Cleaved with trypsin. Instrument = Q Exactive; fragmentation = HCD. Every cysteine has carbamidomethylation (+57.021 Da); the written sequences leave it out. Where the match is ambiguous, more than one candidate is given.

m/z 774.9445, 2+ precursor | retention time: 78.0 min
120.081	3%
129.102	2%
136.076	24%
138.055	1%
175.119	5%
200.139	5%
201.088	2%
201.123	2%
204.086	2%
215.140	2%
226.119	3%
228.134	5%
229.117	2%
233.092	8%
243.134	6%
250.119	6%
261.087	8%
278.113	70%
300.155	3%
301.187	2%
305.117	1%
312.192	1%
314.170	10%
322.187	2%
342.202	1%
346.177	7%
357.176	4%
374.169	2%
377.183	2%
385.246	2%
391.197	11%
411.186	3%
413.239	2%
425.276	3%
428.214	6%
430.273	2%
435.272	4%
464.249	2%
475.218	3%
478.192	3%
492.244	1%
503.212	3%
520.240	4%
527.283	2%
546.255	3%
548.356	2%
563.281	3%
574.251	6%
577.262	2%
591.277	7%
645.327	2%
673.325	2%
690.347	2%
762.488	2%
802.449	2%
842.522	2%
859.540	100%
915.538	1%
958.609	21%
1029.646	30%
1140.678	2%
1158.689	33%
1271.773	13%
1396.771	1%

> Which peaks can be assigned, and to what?
175.119: y1, 322.187: y2, 435.272: y3, 548.356: y4, 762.488: y6, 859.540: y7, 430.273: y7(2+), 958.609: y8, 1029.646: y9, 1158.689: y10, 1271.773: y11, 278.113: b2, 391.197: b3, 520.240: b4, 591.277: b5, 690.347: b6, 1140.678: y10-H2O, 261.087: b2-NH3, 374.169: b3-NH3, 503.212: b4-NH3, 574.251: b5-NH3, 673.325: b6-NH3, 250.119: a2, 492.244: a4, 563.281: a5, 200.139: int(NI-CO), 201.088: int(EA), 215.140: int(TL), 228.134: int(NI), 243.134: int(IE), 300.155: int(EAV), 312.192: int(PTL), 314.170: int(IEA), 357.176: int(NIE), 413.239: int(IEAV), 425.276: int(PTLI), 428.214: int(NIEA), 120.081: imm. F, 136.076: imm. Y

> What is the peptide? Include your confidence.
YNIEAVPTLILFR - 99%

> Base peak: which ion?
m/z 859.540: y7, the last 7 residues (PTLILFR), charge 1+.